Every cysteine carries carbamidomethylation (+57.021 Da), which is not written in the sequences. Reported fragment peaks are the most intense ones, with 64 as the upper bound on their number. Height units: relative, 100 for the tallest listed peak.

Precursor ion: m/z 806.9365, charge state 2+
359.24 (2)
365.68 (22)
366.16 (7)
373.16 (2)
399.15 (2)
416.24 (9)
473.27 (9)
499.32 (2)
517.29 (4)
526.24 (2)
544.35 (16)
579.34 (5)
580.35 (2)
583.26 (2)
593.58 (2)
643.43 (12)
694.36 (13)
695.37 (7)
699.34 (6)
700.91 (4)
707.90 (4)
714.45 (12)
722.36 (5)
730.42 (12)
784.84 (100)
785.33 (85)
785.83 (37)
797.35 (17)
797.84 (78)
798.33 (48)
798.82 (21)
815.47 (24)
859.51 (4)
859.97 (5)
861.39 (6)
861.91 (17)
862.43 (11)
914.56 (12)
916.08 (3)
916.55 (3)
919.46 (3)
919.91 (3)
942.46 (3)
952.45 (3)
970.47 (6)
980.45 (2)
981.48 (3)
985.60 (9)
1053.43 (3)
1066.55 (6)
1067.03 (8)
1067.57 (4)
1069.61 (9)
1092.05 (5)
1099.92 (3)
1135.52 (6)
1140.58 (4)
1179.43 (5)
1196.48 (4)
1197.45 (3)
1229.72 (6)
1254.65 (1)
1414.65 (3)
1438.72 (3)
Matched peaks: 359.24 -> y3 +AIR | 473.27 -> y4 +N | 544.35 -> y5 +A | 643.43 -> y6 +V | 714.45 -> y7 +A | 815.47 -> y8 +T | 914.56 -> y9 +V | 985.60 -> y10 +A | 1229.72 -> y12 +DE | 1414.65 -> y14 +GQ | 707.90 -> y14²⁺ | 499.32 -> b5 | 699.34 -> b7 +EA | 970.47 -> b10 +VTA | 1069.61 -> b11 +V | 1140.58 -> b12 +A | 1254.65 -> b13 +N | 1438.72 -> b15 +AI | 526.24 -> y5-H2O | 366.16 -> b4-H2O | 952.45 -> b10-H2O | 797.84 -> parent-H2O²⁺
Candidate: VVGQDEAVTAVANAIR
Confidence in the match: confident, 99%
PTMs: none | Calculated monoisotopic mass: 1611.8580 Da | Precursor error: +0.3 ppm | Explained intensity: 31% | Bond coverage: 12 of 15 | Organism: Acidithiobacillus caldus | Order not shown by the fragments: G3-Q4, A14-I15

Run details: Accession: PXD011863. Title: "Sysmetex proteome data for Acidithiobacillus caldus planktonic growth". Source species: Acidithiobacillus caldus. Sample conditions: material: planktonic cells. Digestion protease: trypsin. The instrument was LTQ Orbitrap Elite. Fragment masses are of low resolution, good to about 0.5 m/z.